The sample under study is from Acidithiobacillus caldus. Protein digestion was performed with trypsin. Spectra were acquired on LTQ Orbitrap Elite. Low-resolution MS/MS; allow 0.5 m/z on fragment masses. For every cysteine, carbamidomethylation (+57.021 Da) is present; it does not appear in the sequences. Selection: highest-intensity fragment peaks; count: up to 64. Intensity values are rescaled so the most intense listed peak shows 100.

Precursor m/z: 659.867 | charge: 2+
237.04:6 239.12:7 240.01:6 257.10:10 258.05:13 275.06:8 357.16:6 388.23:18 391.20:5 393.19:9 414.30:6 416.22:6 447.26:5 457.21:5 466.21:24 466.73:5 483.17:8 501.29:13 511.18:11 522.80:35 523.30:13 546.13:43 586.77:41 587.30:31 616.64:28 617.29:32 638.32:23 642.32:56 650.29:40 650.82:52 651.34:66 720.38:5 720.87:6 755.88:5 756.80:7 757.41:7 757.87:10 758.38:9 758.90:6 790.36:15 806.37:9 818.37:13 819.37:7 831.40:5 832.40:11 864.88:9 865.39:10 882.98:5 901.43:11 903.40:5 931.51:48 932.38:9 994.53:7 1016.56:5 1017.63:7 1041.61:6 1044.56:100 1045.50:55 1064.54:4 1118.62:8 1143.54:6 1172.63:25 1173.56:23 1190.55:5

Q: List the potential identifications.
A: VHRFDYLLQK (99%)

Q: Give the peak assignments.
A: 275.06 (y2 +QK) | 388.23 (y3 +L) | 501.29 (y4 +L) | 237.04 (b2 +VH) | 393.19 (b3 +R) | 818.37 (b6 +FDY) | 931.51 (b7 +L) | 466.21 (b7 2+) | 1044.56 (b8 +L) | 522.80 (b8 2+) | 1172.63 (b9 +Q) | 586.77 (b9 2+) | 257.10 (y2-H2O) | 258.05 (y2-NH3) | 1064.54 (y8-H2O) | 523.30 (b4-NH3) | 638.32 (b5-NH3) | 790.36 (a6) | 903.40 (a7) | 1016.56 (a8) | 651.34 (parent-H2O 2+) | 819.37 (b6 iso1) | 932.38 (b7 iso1) | 1045.50 (b8 iso1) | 1173.56 (b9 iso1)

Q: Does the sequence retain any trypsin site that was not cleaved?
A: 1, after R3.

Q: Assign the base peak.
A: It is b8 at m/z 1044.56: the first 8 residues (VHRFDYLL), charge 1+.